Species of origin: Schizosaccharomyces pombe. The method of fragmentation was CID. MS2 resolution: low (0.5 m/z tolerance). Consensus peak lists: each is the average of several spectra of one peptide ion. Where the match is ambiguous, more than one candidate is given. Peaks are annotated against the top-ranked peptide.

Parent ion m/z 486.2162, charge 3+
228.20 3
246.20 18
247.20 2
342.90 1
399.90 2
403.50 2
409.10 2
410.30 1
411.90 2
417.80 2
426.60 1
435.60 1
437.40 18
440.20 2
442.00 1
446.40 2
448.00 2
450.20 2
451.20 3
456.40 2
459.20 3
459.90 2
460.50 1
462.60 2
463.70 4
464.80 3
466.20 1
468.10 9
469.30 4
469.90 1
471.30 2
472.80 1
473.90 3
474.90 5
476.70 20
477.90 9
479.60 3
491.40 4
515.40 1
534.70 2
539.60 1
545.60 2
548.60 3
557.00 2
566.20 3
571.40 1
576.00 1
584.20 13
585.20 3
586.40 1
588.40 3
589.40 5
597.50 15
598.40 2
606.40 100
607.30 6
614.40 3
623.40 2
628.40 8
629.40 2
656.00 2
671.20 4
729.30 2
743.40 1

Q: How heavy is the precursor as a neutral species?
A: From (m/z − 1.00728) × 3 we get 1455.627 Da.

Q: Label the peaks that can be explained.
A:
246.20 y2
623.40 y5
437.40 y7^2+
584.20 b5
417.80 b7^2+
606.40 b10^2+
228.20 y2-H2O
451.20 b4-H2O
566.20 b5-H2O
597.50 b10-H2O^2+
585.20 b5 iso1

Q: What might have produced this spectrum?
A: {"DDHTDLHDFDVK": 0.99}

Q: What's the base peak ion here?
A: m/z: 606.40 | Ion: b10^2+ | Description: the first 10 residues (DDHTDLHDFD), charge 2+